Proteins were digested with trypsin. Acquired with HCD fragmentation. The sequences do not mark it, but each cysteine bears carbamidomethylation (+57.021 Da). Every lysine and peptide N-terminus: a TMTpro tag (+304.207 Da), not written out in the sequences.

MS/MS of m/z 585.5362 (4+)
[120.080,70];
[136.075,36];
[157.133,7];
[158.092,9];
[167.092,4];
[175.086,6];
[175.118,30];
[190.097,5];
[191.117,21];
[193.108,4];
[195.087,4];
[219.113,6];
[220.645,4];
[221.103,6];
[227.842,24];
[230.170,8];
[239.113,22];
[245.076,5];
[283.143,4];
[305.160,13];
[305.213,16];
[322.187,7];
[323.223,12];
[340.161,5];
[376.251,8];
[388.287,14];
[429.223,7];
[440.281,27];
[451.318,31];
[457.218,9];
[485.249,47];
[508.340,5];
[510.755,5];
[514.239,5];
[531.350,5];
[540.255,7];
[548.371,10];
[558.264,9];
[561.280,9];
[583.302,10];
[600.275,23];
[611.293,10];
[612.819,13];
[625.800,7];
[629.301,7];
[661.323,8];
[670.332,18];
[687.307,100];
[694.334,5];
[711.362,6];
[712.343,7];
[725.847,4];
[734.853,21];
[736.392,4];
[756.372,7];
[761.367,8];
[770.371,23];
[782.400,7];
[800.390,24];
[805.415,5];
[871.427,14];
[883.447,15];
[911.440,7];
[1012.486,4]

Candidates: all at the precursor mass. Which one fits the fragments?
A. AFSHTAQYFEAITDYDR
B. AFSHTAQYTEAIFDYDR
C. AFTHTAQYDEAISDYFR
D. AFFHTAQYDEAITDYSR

Option C: AFTHTAQYDEAISDYFR.

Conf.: firm, 99%
Fragment annotation: 120.080 imm. F, 136.075 imm. Y, 158.092 y1-NH3, 175.118 y1, 221.103 int TH-H2O, 239.113 int TH, 245.076 int DE, 305.160 y2-NH3, 305.213 intact tag, 322.187 y2, 340.161 int THT, 376.251 b1, 485.249 y3, 600.275 y4, 612.819 b8++, 661.323 b9-H2O++, 670.332 b9++, 687.307 y5, 725.847 b10-H2O++, 734.853 b10++, 761.367 b11-H2O++, 770.371 b11++, 800.390 y6, 871.427 y7